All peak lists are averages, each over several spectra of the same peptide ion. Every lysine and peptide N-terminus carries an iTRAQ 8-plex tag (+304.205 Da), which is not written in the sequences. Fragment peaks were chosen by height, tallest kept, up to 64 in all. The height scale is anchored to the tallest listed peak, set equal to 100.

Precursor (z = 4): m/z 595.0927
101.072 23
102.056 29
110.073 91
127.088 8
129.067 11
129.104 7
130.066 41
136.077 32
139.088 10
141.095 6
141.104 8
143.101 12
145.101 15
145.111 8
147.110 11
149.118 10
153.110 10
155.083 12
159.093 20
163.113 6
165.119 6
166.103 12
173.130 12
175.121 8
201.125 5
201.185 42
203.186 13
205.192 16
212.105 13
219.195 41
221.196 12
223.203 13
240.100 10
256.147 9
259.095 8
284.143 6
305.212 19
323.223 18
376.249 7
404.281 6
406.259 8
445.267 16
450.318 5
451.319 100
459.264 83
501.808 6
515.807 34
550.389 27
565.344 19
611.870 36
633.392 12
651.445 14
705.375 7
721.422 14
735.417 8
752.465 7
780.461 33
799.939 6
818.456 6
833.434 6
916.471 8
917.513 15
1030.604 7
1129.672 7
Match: TVAGFHLVGPWEQTVK (firm, 99%)
Modified residues: only the fixed ones | Protein match: DNA gyrase inhibitor (sbmC, P33012) | Organism: Escherichia coli
Interpreted peaks:
451.319  y1
110.073  H immonium
459.264  b6^2
515.807  b7^2
780.461  b5
102.056  E immonium
550.389  y2
101.072  Q immonium
159.093  W immonium
565.344  b8^2
305.212  intact tag
917.513  b6
651.445  y3
173.130  TV-CO internal
155.083  GP internal
633.392  b4
129.067  AG internal
256.147  PW-CO internal
127.088  GP-CO internal
735.417  b11^2
406.259  b1
1030.604  b7
1129.672  b8
752.465  a5
284.143  PW internal
799.939  b12^2
201.125  TV internal

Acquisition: The sample material stems from Escherichia coli. Fragmentation | HCD.